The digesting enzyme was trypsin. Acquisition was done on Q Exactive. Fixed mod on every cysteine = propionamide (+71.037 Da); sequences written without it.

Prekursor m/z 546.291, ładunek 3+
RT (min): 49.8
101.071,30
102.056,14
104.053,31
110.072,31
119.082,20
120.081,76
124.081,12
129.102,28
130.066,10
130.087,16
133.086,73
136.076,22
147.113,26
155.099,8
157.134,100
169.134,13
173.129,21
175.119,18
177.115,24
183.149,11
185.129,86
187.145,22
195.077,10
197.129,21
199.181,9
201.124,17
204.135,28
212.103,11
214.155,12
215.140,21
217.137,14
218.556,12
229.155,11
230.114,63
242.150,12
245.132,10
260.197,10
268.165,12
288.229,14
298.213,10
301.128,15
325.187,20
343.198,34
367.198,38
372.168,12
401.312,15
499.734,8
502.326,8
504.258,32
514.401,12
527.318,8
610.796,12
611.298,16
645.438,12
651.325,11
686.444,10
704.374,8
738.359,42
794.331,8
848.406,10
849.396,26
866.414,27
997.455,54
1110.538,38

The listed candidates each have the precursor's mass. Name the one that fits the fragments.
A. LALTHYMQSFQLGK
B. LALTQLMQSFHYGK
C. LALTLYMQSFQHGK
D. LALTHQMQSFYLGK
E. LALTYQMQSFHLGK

Choose B, LALTQLMQSFHYGK. Matching b and y ions: 4 for A, 12 for B, 4 for C, 4 for D and 4 for E.

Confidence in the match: 99%
Fragment matches: 147.113 y1 +K | 204.135 y2 +G | 367.198 y3 +Y | 504.258 y4 +H | 651.325 y5 +F | 738.359 y6 +S | 866.414 y7 +Q | 997.455 y8 +M | 1110.538 y9 +L | 185.129 b2 +LA | 298.213 b3 +L | 527.318 b5 +TQ | 129.102 y1-18 | 130.087 y1-17 | 848.406 y7-18 | 849.396 y7-17 | 610.796 y10-18^2+ | 157.134 a2 | 187.145 internal-LT-28 | 197.129 internal-LT-18 | 212.103 internal-TQ-18 | 214.155 internal-QL-28 | 215.140 internal-LT | 217.137 internal-LM-28 | 230.114 internal-TQ | 242.150 internal-QL | 245.132 internal-LM | 301.128 internal-HY | 325.187 internal-LTQ-18 | 343.198 internal-LTQ | 372.168 internal-SFH | 101.071 imm Q | 104.053 imm M | 110.072 imm H | 120.081 imm F | 136.076 imm Y | 611.298 y10-18^2+ 13C